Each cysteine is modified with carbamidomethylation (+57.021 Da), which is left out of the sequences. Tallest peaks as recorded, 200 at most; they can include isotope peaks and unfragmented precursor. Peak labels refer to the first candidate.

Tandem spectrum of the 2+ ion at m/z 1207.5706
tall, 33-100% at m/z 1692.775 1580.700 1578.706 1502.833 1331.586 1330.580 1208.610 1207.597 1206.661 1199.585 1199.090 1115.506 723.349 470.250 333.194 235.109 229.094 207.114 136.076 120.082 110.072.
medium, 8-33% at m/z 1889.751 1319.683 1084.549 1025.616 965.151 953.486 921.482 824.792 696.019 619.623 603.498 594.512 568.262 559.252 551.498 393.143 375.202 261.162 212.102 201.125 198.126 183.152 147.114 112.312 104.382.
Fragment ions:
- 147.114: y1 +K
- 333.194: y2 +W
- 470.250: y3 +H
- 1115.506: y8
- 1330.580: y10 +TN
- 1578.706: y12 +TF
- 235.109: b2 +SF
- 723.349: b6
- 1084.549: b9 +LTF
- 559.252: b5-NH3
- 207.114: a2
- 375.202: int. FIN
- 110.072: imm. H
- 120.082: imm. F
- 1331.586: y10 isotope
Peptide: SFINNFLTFTNTNWDEHWK
ID confidence: 0.90
Alternatives: none found
Formula: C113H152N28O32; Calculated mass: 2413.1127 Da; Precursor mass error: +5.8 ppm; Explained intensity: 37%; Bonds covered: 8 of 18; Taxon: Candida albicans; Order not fixed by the main ion series: S1-F2, I3-F6, T8-F9, T10-N11, T12-E16

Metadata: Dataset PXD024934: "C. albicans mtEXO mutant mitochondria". Derived from Candida albicans. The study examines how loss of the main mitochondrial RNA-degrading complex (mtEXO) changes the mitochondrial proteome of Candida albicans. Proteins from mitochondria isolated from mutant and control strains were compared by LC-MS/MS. The sample: material: isolated mitochondria; extract: FASP trypsin digest. For digestion, trypsin was used. The spectra come from LTQ Orbitrap Elite, and fragmentation was by HCD.